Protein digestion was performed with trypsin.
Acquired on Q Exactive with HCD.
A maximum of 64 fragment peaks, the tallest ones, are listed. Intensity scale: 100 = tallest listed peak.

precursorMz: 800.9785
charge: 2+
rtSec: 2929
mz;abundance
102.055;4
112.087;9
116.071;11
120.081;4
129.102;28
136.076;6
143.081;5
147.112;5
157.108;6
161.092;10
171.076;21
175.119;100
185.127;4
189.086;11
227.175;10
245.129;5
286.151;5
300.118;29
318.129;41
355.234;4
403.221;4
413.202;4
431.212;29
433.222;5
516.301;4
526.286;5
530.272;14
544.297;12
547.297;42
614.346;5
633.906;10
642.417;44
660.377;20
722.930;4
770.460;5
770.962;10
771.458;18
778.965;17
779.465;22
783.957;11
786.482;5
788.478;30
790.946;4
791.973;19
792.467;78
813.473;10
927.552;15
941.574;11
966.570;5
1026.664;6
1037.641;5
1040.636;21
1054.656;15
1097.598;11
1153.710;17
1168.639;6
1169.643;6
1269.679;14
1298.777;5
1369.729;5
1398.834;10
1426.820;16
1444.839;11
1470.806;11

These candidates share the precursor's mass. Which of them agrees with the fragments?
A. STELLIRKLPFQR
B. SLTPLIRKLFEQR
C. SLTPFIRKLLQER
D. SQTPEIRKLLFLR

A, namely STELLIRKLPFQR.

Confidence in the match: almost certain, 99%
Identified fragments: 102.055 is imm. E; 112.087 is imm. R-NH3; 120.081 is imm. F; 157.108 is y1-H2O+; 161.092 is a2+; 171.076 is b2-H2O+; 175.119 is y1+; 189.086 is b2+; 227.175 is LL internal; 245.129 is PF internal; 286.151 is y2-NH3+; 300.118 is b3-H2O+; 318.129 is b3+; 413.202 is b4-H2O+; 431.212 is b4+; 433.222 is y3-NH3+; 516.301 is a5+; 526.286 is b5-H2O+; 530.272 is y4-NH3+; 544.297 is b5+; 547.297 is y4+; 633.906 is y10-NH3++; 642.417 is y10++; 660.377 is y5+; 788.478 is y6+; 791.973 is precursor-H2O++; 792.467 is precursor-NH3++; 813.473 is b7+; 927.552 is y7-NH3+; 941.574 is b8+; 1026.664 is a9+; 1037.641 is b9-NH3+; 1040.636 is y8-NH3+; 1054.656 is b9+; 1153.710 is y9-NH3+; 1298.777 is b11+